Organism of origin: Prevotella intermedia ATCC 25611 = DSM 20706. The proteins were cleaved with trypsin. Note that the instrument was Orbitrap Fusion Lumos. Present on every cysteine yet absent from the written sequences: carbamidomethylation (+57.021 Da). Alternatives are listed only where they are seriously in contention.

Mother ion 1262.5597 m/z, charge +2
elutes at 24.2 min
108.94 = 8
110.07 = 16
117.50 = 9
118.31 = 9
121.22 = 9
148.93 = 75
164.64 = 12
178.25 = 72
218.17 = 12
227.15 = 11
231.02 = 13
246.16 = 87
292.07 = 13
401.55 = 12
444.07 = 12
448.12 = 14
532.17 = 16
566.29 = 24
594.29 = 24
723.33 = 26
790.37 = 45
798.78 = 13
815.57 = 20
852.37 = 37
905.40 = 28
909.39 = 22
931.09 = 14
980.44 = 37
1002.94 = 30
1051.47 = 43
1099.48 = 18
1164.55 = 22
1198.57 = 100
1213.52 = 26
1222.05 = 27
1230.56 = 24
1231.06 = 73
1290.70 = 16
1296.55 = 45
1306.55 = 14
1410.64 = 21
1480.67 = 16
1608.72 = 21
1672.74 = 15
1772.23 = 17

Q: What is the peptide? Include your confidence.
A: VEIDHEEGAAIM(ox)NGHDEQATDAR [near certain]

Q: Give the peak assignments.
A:
Imm-H: 110.07
y2: 246.16
a5: 566.29
b5: 594.29
b6: 723.33
y7: 790.37
b7: 852.37
y8: 905.40
b8: 909.39
b9: 980.44
b10: 1051.47
y10: 1099.48
b11: 1164.55
y11: 1213.52
parent-CH4SO(2+): 1230.56
y12-CH4SO: 1296.55
y14-CH4SO: 1480.67
y16: 1672.74

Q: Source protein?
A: DUF4369 domain-containing protein (CTM59_10180, A0A0S3UMI4), residues 127 to 149 (shared; other genes: 4).